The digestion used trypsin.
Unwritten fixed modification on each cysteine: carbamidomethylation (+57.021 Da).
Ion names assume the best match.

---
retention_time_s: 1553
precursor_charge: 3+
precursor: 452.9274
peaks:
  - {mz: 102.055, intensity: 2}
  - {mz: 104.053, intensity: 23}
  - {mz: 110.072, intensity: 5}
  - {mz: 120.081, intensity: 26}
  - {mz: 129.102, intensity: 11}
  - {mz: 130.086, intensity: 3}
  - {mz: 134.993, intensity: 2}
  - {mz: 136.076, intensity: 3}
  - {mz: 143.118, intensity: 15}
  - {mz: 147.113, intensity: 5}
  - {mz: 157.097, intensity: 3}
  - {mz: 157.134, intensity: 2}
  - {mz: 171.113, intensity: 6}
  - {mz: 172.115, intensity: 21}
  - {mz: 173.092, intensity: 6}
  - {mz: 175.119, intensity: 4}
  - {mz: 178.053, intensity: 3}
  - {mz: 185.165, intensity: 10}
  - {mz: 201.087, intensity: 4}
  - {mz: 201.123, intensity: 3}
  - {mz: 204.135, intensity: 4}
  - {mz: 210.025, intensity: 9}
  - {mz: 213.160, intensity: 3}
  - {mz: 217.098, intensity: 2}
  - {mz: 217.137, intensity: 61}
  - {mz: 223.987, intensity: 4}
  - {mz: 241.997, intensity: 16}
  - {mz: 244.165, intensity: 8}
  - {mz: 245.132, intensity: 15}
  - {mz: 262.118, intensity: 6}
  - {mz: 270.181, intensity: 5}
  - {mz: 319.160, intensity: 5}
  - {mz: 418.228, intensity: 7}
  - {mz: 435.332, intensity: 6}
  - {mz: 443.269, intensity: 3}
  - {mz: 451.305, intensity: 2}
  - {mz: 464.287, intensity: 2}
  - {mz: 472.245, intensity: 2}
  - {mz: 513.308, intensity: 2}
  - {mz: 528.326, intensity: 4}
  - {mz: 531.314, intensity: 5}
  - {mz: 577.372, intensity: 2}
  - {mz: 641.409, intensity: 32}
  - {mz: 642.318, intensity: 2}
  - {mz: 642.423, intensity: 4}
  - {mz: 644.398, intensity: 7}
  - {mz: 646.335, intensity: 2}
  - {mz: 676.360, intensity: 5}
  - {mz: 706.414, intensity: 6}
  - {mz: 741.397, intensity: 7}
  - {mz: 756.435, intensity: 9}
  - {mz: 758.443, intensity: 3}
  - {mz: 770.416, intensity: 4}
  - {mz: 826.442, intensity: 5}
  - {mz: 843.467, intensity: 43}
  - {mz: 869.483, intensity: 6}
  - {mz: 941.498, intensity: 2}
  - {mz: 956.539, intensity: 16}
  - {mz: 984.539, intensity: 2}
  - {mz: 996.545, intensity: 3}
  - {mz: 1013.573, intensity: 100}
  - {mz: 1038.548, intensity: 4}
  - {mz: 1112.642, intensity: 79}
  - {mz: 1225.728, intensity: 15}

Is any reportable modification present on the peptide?
No modifications to list.

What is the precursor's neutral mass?
M = (m/z − 1.00728) × 3 = 1355.760 Da.

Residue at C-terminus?
That is lysine (K).

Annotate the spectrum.
147.113 (y1+), 244.165 (y2+), 528.326 (y4+), 641.409 (y5+), 756.435 (y6+), 843.467 (y7+), 1013.573 (y9+), 1112.642 (y10+), 1225.728 (y11+), 245.132 (b2+), 129.102 (y1-H2O+), 130.086 (y1-NH3+), 826.442 (y7-NH3+), 996.545 (y9-NH3+), 217.137 (a2+), 143.118 (internal GL-CO), 157.097 (internal VG), 171.113 (internal GL), 185.165 (internal LV-CO), 201.123 (internal LS), 213.160 (internal LV), 270.181 (internal LVG), 104.053 (imm. M)

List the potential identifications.
* MLVGLSDLRQPK, firm, 99%

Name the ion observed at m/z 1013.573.
m/z 1013.573: y9+, the last 9 residues (GLSDLRQPK), charge 1+.

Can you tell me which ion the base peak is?
m/z 1013.573 is due to y9+, that is, the last 9 residues (GLSDLRQPK), charge 1+.